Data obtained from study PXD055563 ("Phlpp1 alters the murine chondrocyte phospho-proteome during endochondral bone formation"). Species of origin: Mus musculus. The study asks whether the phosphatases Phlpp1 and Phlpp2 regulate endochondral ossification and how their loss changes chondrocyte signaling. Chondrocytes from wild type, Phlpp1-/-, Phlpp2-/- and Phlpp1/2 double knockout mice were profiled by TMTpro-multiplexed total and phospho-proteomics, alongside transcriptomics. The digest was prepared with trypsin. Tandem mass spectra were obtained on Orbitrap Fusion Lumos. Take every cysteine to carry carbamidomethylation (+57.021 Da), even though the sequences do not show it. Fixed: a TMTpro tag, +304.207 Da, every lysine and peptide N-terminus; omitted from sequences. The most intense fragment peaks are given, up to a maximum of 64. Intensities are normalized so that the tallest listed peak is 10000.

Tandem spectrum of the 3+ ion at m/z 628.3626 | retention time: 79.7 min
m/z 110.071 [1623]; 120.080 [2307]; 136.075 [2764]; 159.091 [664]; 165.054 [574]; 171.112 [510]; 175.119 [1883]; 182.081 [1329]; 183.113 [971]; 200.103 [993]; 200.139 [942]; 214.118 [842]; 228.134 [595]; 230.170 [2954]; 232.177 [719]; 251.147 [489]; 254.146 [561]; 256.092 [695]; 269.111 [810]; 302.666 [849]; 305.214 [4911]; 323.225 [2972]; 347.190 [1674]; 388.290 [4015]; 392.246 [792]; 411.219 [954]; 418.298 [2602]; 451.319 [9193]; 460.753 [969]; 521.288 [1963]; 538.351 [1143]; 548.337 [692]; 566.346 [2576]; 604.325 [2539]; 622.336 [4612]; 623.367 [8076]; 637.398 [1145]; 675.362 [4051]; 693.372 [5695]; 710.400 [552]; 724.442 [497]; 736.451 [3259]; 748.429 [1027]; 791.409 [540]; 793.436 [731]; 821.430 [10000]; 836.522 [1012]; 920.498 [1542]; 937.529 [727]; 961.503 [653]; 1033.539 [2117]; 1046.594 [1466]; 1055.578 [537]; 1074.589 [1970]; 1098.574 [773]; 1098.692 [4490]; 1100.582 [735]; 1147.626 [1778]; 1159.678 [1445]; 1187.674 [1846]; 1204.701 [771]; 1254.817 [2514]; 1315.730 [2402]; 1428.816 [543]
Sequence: SETAQVNLLGDK (confident, 99%)
Modifications: only the fixed ones | Monoisotopic mass: 1882.0657 Da | Precursor mass error: +0.2 ppm | Bond coverage: 10 of 11 | Source protein: Peptide-N(4)-(N-acetyl-beta-glucosaminyl)asparagine amidase (Ngly1, Q9JI78) | Protein's organism: Mus musculus | Residues whose order the peaks leave open: N7-L8
Peak identities:
m/z 110.071 [1623] <unassigned>; 120.080 [2307] <unassigned>; 136.075 [2764] <unassigned>; 159.091 [664] <unassigned>; 165.054 [574] <unassigned>; 171.112 [510] <int LG>; 175.119 [1883] <unassigned>; 182.081 [1329] <unassigned>; 183.113 [971] <unassigned>; 200.103 [993] <int AQ>; 200.139 [942] <int QV-CO>; 214.118 [842] <int VN>; 228.134 [595] <int QV>; 230.170 [2954] <unassigned>; 232.177 [719] <unassigned>; 251.147 [489] <unassigned>; 254.146 [561] <unassigned>; 256.092 [695] <unassigned>; 269.111 [810] <unassigned>; 302.666 [849] <unassigned>; 305.214 [4911] <cleaved tag>; 323.225 [2972] <unassigned>; 347.190 [1674] <unassigned>; 388.290 [4015] <unassigned>; 392.246 [792] <b1>; 411.219 [954] <unassigned>; 418.298 [2602] <unassigned>; 451.319 [9193] <y1>; 460.753 [969] <unassigned>; 521.288 [1963] <b2>; 538.351 [1143] <unassigned>; 548.337 [692] <y2-H2O>; 566.346 [2576] <y2>; 604.325 [2539] <b3-H2O>; 622.336 [4612] <b3>; 623.367 [8076] <y3>; 637.398 [1145] <unassigned>; 675.362 [4051] <b4-H2O>; 693.372 [5695] <b4>; 710.400 [552] <unassigned>; 724.442 [497] <unassigned>; 736.451 [3259] <y4>; 748.429 [1027] <unassigned>; 791.409 [540] <unassigned>; 793.436 [731] <a5>; 821.430 [10000] <b5>; 836.522 [1012] <unassigned>; 920.498 [1542] <b6>; 937.529 [727] <unassigned>; 961.503 [653] <unassigned>; 1033.539 [2117] <unassigned>; 1046.594 [1466] <unassigned>; 1055.578 [537] <unassigned>; 1074.589 [1970] <unassigned>; 1098.574 [773] <unassigned>; 1098.692 [4490] <unassigned>; 1100.582 [735] <unassigned>; 1147.626 [1778] <b8>; 1159.678 [1445] <unassigned>; 1187.674 [1846] <unassigned>; 1204.701 [771] <unassigned>; 1254.817 [2514] <unassigned>; 1315.730 [2402] <unassigned>; 1428.816 [543] <unassigned>